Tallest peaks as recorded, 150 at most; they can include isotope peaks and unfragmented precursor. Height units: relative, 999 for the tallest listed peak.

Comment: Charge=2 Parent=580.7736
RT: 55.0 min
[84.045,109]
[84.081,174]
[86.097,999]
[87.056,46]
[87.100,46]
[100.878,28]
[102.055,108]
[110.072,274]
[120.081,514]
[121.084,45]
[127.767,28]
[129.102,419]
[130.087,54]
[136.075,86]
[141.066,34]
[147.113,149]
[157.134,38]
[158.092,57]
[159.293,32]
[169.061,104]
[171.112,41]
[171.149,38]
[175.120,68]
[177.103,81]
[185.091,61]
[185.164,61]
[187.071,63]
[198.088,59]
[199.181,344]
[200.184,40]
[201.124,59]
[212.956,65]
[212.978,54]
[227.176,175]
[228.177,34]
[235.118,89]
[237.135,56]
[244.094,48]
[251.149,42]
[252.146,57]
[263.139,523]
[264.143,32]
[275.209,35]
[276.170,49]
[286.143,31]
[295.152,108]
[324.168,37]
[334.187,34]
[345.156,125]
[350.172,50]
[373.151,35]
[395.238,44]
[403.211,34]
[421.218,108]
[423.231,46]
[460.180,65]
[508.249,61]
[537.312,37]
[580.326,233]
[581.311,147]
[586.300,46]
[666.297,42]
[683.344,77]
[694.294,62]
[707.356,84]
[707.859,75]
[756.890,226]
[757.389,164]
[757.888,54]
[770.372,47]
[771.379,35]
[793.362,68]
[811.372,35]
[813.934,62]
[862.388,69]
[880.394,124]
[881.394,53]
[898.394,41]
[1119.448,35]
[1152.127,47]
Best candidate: EGGFSPHVSPF
Assignment confidence: high, 99%
Not ruled out: none close
Calculated mass: 1159.5298 Da | Precursor error: +2.4 ppm | Cleavages seen: 7 of 10 | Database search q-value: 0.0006 | Observed mass: 1159.533 Da | Order taken from the database: E1-G2, H7-V8, P10-F11
Peak identities: 84.05 E-18 immonium | 102.06 a1 | 110.07 H immonium | 120.08 F immonium | 121.08 F immonium iso1 | 169.06 b2-18 | 187.07 b2 | 244.09 b3 | 263.14 y2 | 264.14 y2 iso1 | 324.17 HVS internal | 334.19 PHV internal | 350.17 y3 | 373.15 b4-18 | 421.22 SPHV internal | 460.18 b5-18 | 586.30 y5 | 683.34 y6 | 694.29 b7-18 | 770.37 y7 | 771.38 y7 iso1 | 793.36 b8-18 | 811.37 b8 | 880.39 b9-18 | 881.39 b9-18 iso1 | 898.39 b9

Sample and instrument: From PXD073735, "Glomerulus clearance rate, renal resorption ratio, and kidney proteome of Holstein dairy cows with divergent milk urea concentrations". Origin (species): Bos taurus. Sample conditions: strain: German Holstein; material: kidney cortex and medulla; medium: total mixed ration, 15% crude protein. Digest: trypsin. Run on Q Exactive HF.